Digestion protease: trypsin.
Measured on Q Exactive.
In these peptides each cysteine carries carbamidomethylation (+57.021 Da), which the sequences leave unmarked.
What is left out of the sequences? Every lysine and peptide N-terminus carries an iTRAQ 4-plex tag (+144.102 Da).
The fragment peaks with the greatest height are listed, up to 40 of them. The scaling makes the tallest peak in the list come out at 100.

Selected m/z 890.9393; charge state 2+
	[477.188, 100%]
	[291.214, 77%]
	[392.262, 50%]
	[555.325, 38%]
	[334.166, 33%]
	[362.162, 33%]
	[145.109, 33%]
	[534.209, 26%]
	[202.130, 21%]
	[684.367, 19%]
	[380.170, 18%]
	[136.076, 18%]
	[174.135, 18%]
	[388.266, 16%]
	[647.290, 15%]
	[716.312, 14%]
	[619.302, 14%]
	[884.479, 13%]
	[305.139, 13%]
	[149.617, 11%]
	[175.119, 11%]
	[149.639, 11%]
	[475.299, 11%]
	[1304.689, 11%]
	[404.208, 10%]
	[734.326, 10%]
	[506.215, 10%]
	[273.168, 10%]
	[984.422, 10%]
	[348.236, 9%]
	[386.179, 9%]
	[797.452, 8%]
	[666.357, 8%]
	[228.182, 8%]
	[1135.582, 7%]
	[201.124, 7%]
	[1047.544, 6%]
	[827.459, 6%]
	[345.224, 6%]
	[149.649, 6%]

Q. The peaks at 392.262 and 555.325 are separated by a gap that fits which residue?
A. The two peaks differ by 163.063; this matches tyrosine (Y), residue mass 163.063.

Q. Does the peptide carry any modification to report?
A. Yes, namely deamidation on N3.

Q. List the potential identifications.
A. GCN(deam)GLSYSLEYTK
P(correct): 99%

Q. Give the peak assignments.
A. y1 (291.214), y2 (392.262), y3 (555.325), y4 (684.367), y5 (797.452), y6 (884.479), y7 (1047.544), y10 (1304.689), b1 (202.130), b2 (362.162), b3 (477.188), b4 (534.209), b5 (647.290), b6 (734.326), b8 (984.422), y4-H2O (666.357), b6-H2O (716.312), a1 (174.135), a2 (334.166), a4 (506.215), a5 (619.302), internal-LS (201.124), immonium Y (136.076), cleaved tag (145.109)

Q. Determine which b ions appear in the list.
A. b1, b2, b3, b4, b5, b6 and b8.